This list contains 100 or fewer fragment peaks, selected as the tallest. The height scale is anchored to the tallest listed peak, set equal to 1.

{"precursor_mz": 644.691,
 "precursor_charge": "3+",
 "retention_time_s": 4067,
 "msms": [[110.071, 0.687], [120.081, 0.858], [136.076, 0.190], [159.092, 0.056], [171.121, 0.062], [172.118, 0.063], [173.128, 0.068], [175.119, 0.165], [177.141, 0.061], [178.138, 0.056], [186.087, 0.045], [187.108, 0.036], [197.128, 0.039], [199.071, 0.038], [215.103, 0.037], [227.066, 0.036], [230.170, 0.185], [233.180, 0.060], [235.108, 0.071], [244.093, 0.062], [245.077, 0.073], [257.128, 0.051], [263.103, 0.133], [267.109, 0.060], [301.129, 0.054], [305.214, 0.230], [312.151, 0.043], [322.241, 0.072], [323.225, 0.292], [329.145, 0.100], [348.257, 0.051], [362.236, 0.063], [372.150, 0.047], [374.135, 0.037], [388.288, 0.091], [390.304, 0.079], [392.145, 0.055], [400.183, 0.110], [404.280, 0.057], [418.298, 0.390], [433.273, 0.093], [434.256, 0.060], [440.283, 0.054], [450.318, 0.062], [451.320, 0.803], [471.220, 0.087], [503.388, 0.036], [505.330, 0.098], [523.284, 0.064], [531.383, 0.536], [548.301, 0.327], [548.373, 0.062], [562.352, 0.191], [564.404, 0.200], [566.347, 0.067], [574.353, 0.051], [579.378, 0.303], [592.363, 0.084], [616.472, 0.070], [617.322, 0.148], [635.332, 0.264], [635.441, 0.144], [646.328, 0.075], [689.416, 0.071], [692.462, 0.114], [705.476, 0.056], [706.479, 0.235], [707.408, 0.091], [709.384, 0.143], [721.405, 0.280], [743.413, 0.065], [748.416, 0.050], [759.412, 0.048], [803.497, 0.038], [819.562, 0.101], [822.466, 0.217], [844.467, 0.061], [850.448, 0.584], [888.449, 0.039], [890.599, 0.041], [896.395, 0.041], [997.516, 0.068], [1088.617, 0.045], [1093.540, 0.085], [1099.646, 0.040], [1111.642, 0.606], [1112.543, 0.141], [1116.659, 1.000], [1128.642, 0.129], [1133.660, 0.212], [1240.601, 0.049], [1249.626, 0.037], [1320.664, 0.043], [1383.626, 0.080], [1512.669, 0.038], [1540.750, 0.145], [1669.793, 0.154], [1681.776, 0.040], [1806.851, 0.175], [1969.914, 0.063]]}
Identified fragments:
  451.320 y1+
  579.378 y2+
  692.462 y3+
  418.298 b1+
  505.330 b2+
  592.363 b3+
  721.405 b4+
  850.448 b5+
  997.516 b6+
  1112.543 b7+
  1240.601 b8+
  562.352 y2-NH3+
  803.497 y4-NH3+
  574.353 b3-H2O+
  390.304 a1+
  374.135 internal EFD-H2O
  392.145 internal EFD
  120.081 Imm-F
  305.214 tag ion
Assignment: (tmtpro)-LSSEEFDQLQK(tmtpro)
Estimated confidence: 99%
Mods: a TMTpro tag on the N-terminus and a TMTpro tag on K11
Elemental formula: C73[13C]14H140N16[15N]4O28
Calculated monoisotopic mass: 1931.0497 Da
Bond coverage: 10 of 10
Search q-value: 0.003
From protein: Diacylglycerol kinase gamma (Dgkg, P49620)
Position in protein: 9-19
Specificity: one end was not made by the enzyme

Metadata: The sample originates from Rattus norvegicus. Sample conditions: material: hippocampus; time: young adult (8 weeks old at start); tmt mix: ethanol gavage and water gavage rats; fraction: 22. Proteins were subjected to digestion with trypsin. What were the spectra measured on? Q Exactive HF.